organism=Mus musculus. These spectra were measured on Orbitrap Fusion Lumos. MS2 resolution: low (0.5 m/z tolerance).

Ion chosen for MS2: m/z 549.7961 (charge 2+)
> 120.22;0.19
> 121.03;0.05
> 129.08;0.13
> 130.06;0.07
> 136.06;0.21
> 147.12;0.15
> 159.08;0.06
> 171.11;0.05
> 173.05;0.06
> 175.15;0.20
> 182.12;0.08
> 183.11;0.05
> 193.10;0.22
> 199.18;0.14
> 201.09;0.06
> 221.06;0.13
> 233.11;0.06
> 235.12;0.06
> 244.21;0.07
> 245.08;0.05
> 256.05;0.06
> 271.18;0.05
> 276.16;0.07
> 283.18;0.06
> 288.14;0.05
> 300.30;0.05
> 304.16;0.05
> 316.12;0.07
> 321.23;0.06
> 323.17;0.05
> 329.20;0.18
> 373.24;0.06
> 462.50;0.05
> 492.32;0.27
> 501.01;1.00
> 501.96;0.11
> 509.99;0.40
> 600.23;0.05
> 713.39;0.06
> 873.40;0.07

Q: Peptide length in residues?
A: 8 residues in total.

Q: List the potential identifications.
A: {"RFS[+79.9663]VQILR": "99%"}

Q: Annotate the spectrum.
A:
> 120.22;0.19 immonium F
> 121.03;0.05 unknown
> 129.08;0.13 a1
> 130.06;0.07 unknown
> 136.06;0.21 unknown
> 147.12;0.15 unknown
> 159.08;0.06 unknown
> 171.11;0.05 unknown
> 173.05;0.06 unknown
> 175.15;0.20 y1
> 182.12;0.08 unknown
> 183.11;0.05 unknown
> 193.10;0.22 unknown
> 199.18;0.14 unknown
> 201.09;0.06 unknown
> 221.06;0.13 unknown
> 233.11;0.06 unknown
> 235.12;0.06 unknown
> 244.21;0.07 unknown
> 245.08;0.05 unknown
> 256.05;0.06 unknown
> 271.18;0.05 y2-NH3
> 276.16;0.07 a2
> 283.18;0.06 unknown
> 288.14;0.05 y2
> 300.30;0.05 unknown
> 304.16;0.05 b2
> 316.12;0.07 unknown
> 321.23;0.06 unknown
> 323.17;0.05 unknown
> 329.20;0.18 unknown
> 373.24;0.06 b3-H3PO4
> 462.50;0.05 unknown
> 492.32;0.27 unknown
> 501.01;1.00 precursor-H3PO4++
> 501.96;0.11 unknown
> 509.99;0.40 unknown
> 600.23;0.05 b5-H3PO4
> 713.39;0.06 b6-H3PO4
> 873.40;0.07 unknown

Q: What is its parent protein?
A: Cytochrome P450 2F2 (Cyp2f2, P33267), residues 126 to 133.

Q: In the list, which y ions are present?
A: y1 and y2.

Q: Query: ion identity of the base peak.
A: The m/z 501.01 peak is precursor-H3PO4++, meaning the whole peptide after loss of phosphoric acid.